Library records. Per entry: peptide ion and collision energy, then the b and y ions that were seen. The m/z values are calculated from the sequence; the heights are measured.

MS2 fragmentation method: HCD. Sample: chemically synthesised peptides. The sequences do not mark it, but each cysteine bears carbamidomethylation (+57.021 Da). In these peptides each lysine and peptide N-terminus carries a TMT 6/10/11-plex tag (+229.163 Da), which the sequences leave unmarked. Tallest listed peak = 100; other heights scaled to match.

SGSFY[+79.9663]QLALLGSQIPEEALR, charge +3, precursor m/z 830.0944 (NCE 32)
175.119	13	y1+
288.203	7	y2+
488.283	7	y4+
608.324	26	b4+
714.378	100	y6+
827.462	23	y7+
851.354	11	b5+
955.521	12	y8+
979.412	69	b6+
1042.553	22	y9+
1092.496	11	b7+
1099.574	71	y10+
1163.534	43	b8+
1212.658	14	y11+
1276.618	12	b9+
1325.742	11	y12+

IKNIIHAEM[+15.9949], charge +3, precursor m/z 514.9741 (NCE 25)
166.053	49	y1+
295.096	21	y2+
350.760	2	b2++
366.133	26	y3+
407.781	4	b3++
464.323	23	b4++
503.192	13	y4+
520.865	64	b5++
589.395	100	b6++
600.834	2	y8++
624.913	57	b7++
689.435	45	b8++
1040.723	4	b5+

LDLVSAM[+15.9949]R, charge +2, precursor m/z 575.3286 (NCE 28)
175.119	66	y1+
343.254	41	b1+
458.281	100	b2+
480.223	9	y4+
571.365	16	b3+
579.292	3	y5+
670.434	25	b4+
692.376	28	y6+
757.466	12	b5+
807.403	9	y7+
828.503	19	b6+
975.538	9	b7+

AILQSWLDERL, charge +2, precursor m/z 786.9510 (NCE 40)
132.102	2	y1+
288.203	27	y2+
301.207	76	b1+
414.291	60	b2+
417.246	100	y3+
527.375	37	b3+
532.273	5	y4+
645.357	2	y5+
655.434	35	b4+
721.404	2	b10++
742.466	32	b5+
831.436	4	y6+
918.468	6	y7+
928.545	8	b6+
1041.629	3	b7+
1046.526	11	y8+
1156.656	11	b8+
1159.611	13	y9+
1272.695	5	y10+
1285.699	3	b9+

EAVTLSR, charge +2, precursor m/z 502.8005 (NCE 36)
175.119	80	y1+
262.151	9	y2+
359.213	36	b1+
375.235	5	y3+
430.250	36	b2+
476.283	12	y4+
529.318	56	b3+
575.351	12	y5+
630.366	100	b4+
646.388	51	y6+
743.450	39	b5+
830.482	27	b6+

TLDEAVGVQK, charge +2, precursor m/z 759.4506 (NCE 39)
331.218	47	b1+
376.276	74	y1+
444.302	37	b2+
504.334	45	y2+
559.329	100	b3+
603.403	16	y3+
660.424	84	y4+
688.371	57	b4+
830.530	21	y6+
858.477	40	b6+
915.498	45	b7+
959.572	30	y7+
1014.567	26	b8+
1074.599	15	y8+

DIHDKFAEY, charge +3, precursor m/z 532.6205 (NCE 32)
182.081	34	y1+
298.174	46	b3++
311.124	6	y2+
345.197	94	b1+
355.687	82	b4++
382.161	4	y3+
458.281	76	b2+
534.316	100	b5++
569.790	6	y7++
595.340	12	b3+
607.850	70	b6++
626.332	14	y8++
643.369	86	b7++
707.890	74	b8++
710.367	28	b4+
886.487	22	y5+
1001.514	36	y6+

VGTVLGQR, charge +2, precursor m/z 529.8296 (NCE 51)
175.119	89	y1+
303.178	6	y2+
329.239	26	b1+
360.199	9	y3+
386.260	40	b2+
473.283	8	y4+
487.308	100	b3+
572.352	6	y5+
586.376	32	b4+
699.460	4	b5+
730.421	7	y7+
756.482	2	b6+